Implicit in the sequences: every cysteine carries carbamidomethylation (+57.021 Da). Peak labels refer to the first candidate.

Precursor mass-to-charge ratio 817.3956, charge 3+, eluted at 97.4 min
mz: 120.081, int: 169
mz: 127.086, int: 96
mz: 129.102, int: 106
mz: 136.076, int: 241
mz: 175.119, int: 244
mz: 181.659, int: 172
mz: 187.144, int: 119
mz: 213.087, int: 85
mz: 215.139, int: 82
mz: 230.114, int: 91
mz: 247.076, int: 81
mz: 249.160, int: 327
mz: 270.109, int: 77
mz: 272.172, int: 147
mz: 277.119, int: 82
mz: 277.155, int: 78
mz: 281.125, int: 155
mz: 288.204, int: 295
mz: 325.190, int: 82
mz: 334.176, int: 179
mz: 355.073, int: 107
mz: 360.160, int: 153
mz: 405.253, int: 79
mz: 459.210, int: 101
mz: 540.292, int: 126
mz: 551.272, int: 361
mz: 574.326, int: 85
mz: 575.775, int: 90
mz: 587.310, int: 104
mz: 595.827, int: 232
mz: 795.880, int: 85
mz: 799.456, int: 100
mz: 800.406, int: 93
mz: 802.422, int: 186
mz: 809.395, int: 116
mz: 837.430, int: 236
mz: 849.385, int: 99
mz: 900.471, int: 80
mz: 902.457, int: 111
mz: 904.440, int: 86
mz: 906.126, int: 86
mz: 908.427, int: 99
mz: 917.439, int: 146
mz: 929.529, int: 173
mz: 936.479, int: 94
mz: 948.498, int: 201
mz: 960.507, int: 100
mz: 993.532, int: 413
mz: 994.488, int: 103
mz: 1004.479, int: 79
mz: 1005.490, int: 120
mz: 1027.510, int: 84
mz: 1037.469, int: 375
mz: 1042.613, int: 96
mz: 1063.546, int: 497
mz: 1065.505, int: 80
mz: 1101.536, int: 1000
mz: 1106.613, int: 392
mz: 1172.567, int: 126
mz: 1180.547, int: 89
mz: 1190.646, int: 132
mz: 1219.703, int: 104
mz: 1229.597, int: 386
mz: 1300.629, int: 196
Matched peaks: 136.076 = imm. Y; 175.119 = y1; 249.160 = a2; 277.155 = b2; 288.204 = y2; 334.176 = b3; 540.292 = y4; 551.272 = y9^2; 802.422 = y6; 908.427 = b9; 917.439 = y7; 1004.479 = y8; 1037.469 = b10; 1101.536 = y9; 1172.567 = y10; 1229.597 = y11; 1300.629 = y12
What it could be:
1. YLGVM(ox)ADAAEIAGAPSDYVHDLR, probability 99%
Modified residues: oxidation on M5
Formula: C107H164N28O36S
Calculated mass: 2449.1584 Da
Precursor error: +2.7 ppm
Matched intensity: 42%
Backbone bonds with an ion: 14 of 22
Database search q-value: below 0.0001
From protein: Conserved protein (Rv3304, O53356)
Residues: 124-146
Measured neutral mass: 2449.165 Da
Residues whose order the peaks leave open: Y1-L2, V4-A9, Y18-V19, H20-D21

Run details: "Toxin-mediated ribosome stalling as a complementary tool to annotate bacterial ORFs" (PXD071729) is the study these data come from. Sample: Mycobacterium tuberculosis H37Rv. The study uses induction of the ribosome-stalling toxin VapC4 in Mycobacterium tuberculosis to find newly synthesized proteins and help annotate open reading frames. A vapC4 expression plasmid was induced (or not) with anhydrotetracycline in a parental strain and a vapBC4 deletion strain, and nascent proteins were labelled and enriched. Cultures induced with anhydrotetracycline 36 h, labelled with azidohomoalanine 12 h; newly synthesized proteins captured on alkyne click-chemistry resin, on-column trypsin digestion; label-free LC-MS/MS on Orbitrap Eclipse. The protease used was trypsin. Mass spectrometer used: Orbitrap Eclipse.